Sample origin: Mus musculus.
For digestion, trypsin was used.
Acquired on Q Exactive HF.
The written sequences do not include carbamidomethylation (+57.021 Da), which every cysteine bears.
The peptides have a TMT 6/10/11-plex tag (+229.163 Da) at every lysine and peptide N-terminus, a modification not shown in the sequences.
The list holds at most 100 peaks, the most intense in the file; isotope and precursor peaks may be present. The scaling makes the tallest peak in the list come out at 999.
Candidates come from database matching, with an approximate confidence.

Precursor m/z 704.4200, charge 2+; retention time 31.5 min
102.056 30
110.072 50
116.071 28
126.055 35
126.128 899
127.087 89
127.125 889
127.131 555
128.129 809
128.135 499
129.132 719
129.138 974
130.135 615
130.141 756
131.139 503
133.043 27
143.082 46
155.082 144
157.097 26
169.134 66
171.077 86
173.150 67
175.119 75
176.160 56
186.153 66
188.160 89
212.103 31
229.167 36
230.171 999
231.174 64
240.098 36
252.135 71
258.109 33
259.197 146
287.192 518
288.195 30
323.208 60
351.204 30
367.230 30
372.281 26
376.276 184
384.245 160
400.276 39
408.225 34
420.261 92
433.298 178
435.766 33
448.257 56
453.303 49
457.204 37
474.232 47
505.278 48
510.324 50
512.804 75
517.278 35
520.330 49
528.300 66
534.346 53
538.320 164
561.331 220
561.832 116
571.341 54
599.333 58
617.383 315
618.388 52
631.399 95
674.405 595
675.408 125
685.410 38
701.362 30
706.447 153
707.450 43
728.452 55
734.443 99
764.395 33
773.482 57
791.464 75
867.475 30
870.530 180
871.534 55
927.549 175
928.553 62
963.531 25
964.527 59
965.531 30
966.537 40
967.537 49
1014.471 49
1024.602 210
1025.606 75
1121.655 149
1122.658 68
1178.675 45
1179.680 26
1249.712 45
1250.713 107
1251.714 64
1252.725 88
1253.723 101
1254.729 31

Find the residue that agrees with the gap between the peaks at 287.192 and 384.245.
The match is proline (P): gap 97.053, residue mass 97.053.

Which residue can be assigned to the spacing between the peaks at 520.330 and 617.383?
The gap comes to 97.053. The residue that fits is proline (P), residue mass 97.053.

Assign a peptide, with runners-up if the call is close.
GPPGPVGPSGK [fairly high]

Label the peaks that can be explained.
230.171: intact tag, 129.138: reporter ion, 126.128: reporter ion, 127.125: reporter ion, 128.129: reporter ion, 130.141: reporter ion, 129.132: reporter ion, 130.135: reporter ion, 674.405: y5, 127.131: reporter ion, 287.192: b1, 131.139: reporter ion, 128.135: reporter ion, 617.383: y4, 561.331: y10^2, 1024.602: y9, 376.276: y1, 870.530: y7, 433.298: y2, 927.549: y8, 538.320: b4, 384.245: b2, 706.447: a6, 1121.655: y10, 259.197: a1, 155.082: internal PG, 675.408: y5 13C, 561.832: y10^2 13C, 734.443: b6, 127.087: internal PG-28, 1025.606: y9 13C, 512.804: y9^2, 791.464: b7, 252.135: internal PPG, 1122.658: y10 13C, 231.174: intact tag 13C, 928.553: y8 13C, 448.257: internal PPGPV, 871.534: y7 13C, 618.388: y4 13C, 510.324: a4, 520.330: y3, 453.303: a3, 505.278: internal PPGPVG, 707.450: a6 13C, 408.225: internal PGPVG, 435.766: y7^2, 351.204: internal PGPV, 288.195: b1 13C, 157.097: internal VG
Another precursor seems to contribute: HSQTTDDPLCPPGTK, charge 3, m/z 704.70; its peaks: 534.346: y3, 631.399: y4, 728.452: y5, 1014.471: b7